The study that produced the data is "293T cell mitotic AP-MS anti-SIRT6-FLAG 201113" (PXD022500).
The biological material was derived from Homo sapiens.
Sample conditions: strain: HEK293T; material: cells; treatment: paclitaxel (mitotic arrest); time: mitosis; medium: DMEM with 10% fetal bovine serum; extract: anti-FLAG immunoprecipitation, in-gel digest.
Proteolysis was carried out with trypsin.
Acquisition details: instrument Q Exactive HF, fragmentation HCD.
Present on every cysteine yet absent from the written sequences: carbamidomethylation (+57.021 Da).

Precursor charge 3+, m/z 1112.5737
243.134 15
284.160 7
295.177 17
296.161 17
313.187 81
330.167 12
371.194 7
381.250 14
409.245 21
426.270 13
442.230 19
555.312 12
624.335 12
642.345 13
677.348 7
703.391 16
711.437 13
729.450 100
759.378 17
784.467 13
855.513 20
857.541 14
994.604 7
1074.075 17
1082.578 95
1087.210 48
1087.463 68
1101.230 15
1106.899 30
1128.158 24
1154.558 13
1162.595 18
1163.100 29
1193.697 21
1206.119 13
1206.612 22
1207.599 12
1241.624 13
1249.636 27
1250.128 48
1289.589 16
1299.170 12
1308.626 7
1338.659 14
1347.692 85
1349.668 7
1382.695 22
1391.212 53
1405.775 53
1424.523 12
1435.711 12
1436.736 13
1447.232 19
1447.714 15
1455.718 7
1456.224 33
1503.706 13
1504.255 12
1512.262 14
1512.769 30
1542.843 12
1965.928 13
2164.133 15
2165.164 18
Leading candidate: QAILESPVSSCPPELANHPDAQHKPGTILTK, probability 99%
Molecular formula: C145H235N41O47S
Calculated monoisotopic mass: 3334.6980 Da
Bonds covered: 15 of 30
From protein: Probable ATP-dependent RNA helicase DDX23 (DDX23, Q9BUQ8)
Observed mass: 3334.699 Da
Stretches of unproven order: Q1-I3, P12-N17, P19-D20, A21-Q22, P25-K31
Assignments:
- int(LE), 243.134
- int(SPV), 284.160
- b3-H2O, 295.177
- b3-NH3, 296.161
- b3, 313.187
- int(LES), 330.167
- int(SPVS), 371.194
- b4-NH3, 409.245
- b4, 426.270
- b5, 555.312
- b6-H2O, 624.335
- b6, 642.345
- y13++, 703.391
- y7-H2O, 711.437
- y7, 729.450
- y8, 857.541
- y9, 994.604
- y20-NH3++, 1074.075
- y20++, 1082.578
- p-NH3+++, 1106.899
- b11-H2O, 1154.558
- y21++, 1162.595
- y21++ 13C, 1163.100
- y11, 1193.697
- y22++, 1206.119
- y22++ 13C, 1206.612
- y23++, 1249.636
- y23++ 13C, 1250.128
- y24++, 1299.170
- y25++, 1347.692
- y26-NH3++, 1382.695
- y26++, 1391.212
- y13, 1405.775
- y27-NH3++, 1447.232
- y27++, 1455.718
- y28++, 1512.262
- y28++ 13C, 1512.769
- y14, 1542.843
- y20, 2164.133